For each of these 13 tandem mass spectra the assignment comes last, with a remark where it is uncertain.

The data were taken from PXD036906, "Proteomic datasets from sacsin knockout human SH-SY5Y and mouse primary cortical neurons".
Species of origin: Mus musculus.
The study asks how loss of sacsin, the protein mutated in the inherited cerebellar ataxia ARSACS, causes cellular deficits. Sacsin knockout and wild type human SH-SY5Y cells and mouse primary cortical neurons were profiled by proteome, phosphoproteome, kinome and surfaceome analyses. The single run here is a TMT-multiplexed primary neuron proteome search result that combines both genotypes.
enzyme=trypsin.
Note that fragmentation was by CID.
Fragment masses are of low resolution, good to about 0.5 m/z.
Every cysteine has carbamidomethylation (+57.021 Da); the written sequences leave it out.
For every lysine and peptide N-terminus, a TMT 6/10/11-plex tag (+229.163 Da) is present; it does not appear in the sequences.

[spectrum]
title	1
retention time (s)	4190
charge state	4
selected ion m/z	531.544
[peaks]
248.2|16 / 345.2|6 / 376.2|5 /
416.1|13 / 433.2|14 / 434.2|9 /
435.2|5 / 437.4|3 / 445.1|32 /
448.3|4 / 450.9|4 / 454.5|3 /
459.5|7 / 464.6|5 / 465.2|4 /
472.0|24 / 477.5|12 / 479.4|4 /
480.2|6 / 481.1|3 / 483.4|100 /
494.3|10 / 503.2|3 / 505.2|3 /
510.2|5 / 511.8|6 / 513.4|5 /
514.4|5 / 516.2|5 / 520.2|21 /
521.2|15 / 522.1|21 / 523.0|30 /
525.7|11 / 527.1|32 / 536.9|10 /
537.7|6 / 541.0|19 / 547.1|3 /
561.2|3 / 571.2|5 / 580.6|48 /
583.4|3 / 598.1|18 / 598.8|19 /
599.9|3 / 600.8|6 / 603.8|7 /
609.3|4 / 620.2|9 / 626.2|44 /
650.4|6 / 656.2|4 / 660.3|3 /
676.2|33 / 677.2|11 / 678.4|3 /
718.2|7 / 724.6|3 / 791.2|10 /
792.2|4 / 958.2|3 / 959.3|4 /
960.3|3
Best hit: none found

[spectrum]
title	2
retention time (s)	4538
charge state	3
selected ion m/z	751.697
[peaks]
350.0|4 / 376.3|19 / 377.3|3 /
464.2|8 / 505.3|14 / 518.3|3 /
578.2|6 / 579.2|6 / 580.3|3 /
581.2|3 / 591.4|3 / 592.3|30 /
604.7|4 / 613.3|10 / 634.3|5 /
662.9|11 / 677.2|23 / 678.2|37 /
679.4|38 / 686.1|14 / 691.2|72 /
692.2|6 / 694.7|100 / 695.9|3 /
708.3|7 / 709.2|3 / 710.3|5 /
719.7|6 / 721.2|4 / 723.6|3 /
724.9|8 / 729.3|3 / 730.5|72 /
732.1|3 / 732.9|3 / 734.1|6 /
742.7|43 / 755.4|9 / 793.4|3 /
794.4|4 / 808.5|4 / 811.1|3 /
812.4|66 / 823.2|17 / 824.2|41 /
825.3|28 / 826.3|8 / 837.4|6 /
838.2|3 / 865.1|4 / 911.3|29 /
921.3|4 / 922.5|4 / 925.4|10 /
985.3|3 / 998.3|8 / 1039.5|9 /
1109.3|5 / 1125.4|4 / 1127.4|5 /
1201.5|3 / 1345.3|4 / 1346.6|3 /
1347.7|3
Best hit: unassigned

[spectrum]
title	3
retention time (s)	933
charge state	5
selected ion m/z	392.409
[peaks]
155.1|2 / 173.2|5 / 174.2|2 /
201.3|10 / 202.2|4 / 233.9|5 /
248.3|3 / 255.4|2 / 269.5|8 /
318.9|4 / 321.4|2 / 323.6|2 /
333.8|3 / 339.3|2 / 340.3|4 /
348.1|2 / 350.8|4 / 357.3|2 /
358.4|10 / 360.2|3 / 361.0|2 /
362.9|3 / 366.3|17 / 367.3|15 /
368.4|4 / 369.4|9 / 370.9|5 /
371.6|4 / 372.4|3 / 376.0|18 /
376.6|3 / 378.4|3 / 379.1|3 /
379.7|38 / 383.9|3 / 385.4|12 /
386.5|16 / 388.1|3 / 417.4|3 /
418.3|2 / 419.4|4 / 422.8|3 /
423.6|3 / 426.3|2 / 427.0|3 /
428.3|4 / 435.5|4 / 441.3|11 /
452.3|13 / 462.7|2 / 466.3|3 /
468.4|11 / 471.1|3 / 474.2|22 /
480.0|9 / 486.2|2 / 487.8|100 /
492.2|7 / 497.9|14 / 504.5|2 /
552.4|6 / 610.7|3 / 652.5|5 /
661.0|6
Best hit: not identified

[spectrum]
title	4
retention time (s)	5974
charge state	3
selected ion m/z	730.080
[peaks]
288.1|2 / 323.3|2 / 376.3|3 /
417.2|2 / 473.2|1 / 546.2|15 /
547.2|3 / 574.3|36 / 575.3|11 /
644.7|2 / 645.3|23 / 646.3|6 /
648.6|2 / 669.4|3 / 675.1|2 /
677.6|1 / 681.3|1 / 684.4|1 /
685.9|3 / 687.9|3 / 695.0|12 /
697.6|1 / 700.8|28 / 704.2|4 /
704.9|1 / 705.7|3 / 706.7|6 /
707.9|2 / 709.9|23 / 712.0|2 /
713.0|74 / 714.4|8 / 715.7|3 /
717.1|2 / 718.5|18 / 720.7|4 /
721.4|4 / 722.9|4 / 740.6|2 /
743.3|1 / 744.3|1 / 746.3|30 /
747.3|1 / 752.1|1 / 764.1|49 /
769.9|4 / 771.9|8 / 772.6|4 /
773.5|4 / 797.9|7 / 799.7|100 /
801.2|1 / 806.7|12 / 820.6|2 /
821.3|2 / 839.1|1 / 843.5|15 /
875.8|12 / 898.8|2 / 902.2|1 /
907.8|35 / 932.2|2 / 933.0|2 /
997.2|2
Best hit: unidentified

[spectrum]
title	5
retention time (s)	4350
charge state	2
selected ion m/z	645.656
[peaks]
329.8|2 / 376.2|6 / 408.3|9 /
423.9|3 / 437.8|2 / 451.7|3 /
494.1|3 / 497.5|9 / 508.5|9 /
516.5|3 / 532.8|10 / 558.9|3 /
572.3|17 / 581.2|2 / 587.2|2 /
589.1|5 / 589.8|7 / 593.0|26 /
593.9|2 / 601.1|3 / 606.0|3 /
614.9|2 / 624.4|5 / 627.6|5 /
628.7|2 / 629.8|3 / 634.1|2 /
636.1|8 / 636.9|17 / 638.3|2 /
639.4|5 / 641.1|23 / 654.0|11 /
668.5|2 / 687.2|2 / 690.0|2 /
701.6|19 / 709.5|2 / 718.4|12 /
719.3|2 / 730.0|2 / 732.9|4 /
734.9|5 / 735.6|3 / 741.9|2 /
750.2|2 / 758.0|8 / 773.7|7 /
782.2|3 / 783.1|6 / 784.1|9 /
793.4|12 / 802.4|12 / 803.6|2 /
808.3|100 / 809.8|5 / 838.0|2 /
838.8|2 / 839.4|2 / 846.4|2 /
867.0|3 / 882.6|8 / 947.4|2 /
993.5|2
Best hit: unassigned

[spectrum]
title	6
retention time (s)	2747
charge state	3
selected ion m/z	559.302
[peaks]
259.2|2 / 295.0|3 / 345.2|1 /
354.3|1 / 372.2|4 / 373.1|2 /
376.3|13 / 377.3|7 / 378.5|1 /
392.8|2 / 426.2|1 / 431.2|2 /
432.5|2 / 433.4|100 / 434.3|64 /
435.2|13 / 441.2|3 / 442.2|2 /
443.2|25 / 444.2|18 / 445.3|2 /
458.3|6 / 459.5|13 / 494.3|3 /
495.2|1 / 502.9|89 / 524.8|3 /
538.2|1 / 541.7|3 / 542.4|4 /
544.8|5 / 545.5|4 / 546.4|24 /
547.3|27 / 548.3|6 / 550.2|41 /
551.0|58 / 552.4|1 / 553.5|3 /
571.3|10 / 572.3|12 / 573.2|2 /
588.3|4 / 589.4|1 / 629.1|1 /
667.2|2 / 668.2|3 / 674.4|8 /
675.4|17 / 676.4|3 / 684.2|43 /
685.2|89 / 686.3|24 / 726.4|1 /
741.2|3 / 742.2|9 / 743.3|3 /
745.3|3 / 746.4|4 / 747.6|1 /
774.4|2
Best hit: unassigned

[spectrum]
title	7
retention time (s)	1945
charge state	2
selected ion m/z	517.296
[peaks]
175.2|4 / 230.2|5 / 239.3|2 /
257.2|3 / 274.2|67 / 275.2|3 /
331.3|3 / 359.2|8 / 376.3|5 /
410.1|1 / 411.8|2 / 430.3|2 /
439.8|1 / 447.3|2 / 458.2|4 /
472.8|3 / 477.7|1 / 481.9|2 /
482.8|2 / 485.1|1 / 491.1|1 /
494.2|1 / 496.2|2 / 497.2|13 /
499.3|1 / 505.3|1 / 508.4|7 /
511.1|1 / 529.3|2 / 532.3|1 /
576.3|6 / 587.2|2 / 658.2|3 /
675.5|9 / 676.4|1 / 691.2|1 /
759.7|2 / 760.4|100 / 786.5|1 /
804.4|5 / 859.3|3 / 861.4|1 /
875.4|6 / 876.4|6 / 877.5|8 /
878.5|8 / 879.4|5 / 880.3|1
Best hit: no peptide assigned

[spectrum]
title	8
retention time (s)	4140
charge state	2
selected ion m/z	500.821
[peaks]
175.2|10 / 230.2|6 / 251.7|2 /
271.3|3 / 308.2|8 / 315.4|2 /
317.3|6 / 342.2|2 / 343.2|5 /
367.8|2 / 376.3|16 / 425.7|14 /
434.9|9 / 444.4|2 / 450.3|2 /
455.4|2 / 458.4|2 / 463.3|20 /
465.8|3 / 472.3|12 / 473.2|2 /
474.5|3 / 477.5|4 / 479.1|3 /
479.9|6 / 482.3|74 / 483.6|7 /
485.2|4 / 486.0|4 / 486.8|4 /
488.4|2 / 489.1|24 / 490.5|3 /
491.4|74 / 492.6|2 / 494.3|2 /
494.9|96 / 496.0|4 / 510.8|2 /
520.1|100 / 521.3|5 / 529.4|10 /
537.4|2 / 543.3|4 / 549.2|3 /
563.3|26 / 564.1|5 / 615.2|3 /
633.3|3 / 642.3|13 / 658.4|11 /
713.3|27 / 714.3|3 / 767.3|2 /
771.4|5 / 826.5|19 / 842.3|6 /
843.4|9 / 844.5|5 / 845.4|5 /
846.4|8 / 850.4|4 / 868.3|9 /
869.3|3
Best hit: LEAVALR (0.85)
Chemical formula: C42[13C]4H82N11[15N]O12; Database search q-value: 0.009; Source protein: Sorting nexin-30 (Snx30, Q8CE50); Location: 355-361; Organism: Mus musculus; Residues the ladder does not order: none
Fragment assignments: y1 = 175.2, a1 = 315.4, y3-NH3 = 342.2, b1 = 343.2, a2 = 444.4, y4 = 458.4, b2 = 472.3, b2+i = 473.2, parent-H2O²⁺ = 491.4, y5 = 529.4, b3 = 543.3, b4 = 642.3, y6 = 658.4, b5 = 713.3, b5+i = 714.3, b6 = 826.5

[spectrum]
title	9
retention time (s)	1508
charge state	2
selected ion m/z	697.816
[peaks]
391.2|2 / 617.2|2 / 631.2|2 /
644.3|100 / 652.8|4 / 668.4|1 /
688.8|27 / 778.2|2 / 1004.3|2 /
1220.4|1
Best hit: not identified

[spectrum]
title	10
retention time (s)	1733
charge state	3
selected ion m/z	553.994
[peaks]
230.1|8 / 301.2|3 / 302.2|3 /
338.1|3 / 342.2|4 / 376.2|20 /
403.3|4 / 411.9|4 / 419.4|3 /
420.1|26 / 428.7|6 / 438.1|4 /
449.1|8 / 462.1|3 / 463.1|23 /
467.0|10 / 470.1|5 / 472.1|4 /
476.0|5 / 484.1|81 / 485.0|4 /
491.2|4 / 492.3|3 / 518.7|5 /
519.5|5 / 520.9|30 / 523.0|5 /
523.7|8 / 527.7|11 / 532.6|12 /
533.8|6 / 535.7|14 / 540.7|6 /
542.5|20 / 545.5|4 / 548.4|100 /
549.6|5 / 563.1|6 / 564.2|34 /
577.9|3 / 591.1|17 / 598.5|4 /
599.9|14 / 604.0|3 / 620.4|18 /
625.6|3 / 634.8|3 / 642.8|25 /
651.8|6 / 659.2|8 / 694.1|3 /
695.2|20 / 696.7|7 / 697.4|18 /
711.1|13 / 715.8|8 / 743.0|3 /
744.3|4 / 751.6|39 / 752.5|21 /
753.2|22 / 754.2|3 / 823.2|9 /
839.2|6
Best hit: unassigned

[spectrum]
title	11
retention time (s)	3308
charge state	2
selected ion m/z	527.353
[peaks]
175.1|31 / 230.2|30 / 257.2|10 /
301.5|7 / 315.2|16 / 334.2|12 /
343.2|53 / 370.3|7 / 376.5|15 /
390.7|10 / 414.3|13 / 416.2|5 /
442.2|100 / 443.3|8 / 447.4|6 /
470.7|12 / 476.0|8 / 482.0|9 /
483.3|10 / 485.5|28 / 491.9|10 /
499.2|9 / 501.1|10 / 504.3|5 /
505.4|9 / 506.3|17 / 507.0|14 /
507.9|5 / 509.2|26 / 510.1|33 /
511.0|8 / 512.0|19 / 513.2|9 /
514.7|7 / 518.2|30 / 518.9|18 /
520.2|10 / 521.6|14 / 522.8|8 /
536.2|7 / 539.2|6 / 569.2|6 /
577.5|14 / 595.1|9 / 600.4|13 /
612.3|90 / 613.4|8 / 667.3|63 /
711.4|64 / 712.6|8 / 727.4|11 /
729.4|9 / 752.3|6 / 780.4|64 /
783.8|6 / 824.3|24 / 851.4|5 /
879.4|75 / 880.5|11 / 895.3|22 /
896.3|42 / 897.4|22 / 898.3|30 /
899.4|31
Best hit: LVPQLVR (0.85)
Chemical formula: C46[13C]4H89N12[15N]O11; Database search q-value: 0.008; Source protein: AP-1 complex subunit gamma-1 (Ap1g1, P22892); Location: 215-221; Organism: Mus musculus; Residues the ladder does not order: none
Fragment assignments: y1 = 175.1, a1 = 315.2, b1 = 343.2, a2 = 414.3, b2 = 442.2, b2+i = 443.3, parent-H2O²⁺ = 518.2, b3 = 539.2, y5 = 612.3, y5+i = 613.4, b4 = 667.3, y6 = 711.4, b5 = 780.4, a6 = 851.4, b6 = 879.4, b6+i = 880.5

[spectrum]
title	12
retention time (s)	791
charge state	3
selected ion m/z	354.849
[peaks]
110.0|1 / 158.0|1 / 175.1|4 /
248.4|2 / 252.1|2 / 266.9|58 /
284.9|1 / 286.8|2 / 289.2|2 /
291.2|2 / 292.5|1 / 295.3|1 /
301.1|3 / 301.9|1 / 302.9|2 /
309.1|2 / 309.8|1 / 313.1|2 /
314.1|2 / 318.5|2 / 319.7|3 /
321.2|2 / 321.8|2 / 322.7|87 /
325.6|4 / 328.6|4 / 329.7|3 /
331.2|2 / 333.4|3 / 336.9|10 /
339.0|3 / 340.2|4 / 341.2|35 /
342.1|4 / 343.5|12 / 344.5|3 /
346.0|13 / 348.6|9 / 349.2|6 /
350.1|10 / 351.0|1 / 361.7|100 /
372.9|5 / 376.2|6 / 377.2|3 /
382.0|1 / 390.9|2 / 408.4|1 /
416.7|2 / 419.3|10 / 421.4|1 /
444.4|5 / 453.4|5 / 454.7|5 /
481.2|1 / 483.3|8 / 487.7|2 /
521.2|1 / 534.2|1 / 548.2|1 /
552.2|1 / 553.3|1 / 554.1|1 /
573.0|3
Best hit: no peptide assigned

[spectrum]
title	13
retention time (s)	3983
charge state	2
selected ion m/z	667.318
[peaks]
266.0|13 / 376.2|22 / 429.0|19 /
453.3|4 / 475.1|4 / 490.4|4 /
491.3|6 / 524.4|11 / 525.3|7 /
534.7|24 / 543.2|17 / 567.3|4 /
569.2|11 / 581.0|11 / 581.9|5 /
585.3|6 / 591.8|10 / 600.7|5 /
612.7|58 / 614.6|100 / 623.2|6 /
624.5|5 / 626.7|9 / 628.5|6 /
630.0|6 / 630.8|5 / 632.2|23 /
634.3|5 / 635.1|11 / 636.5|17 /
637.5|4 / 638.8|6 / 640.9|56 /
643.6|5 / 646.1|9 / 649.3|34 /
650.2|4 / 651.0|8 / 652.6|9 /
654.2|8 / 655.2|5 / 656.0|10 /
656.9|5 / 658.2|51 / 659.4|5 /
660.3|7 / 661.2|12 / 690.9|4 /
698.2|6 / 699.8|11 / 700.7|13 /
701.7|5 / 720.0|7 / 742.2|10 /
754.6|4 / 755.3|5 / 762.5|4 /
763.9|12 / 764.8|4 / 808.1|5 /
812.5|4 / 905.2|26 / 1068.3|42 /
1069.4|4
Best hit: VDGLQYYCS (0.45)
Fragment assignments: y2 = 266.0, y3 = 429.0, y4 = 591.8, parent-H2O²⁺ = 658.2, y5 = 720.0, b5 = 742.2, b6 = 905.2, b7 = 1068.3, b7+i = 1069.4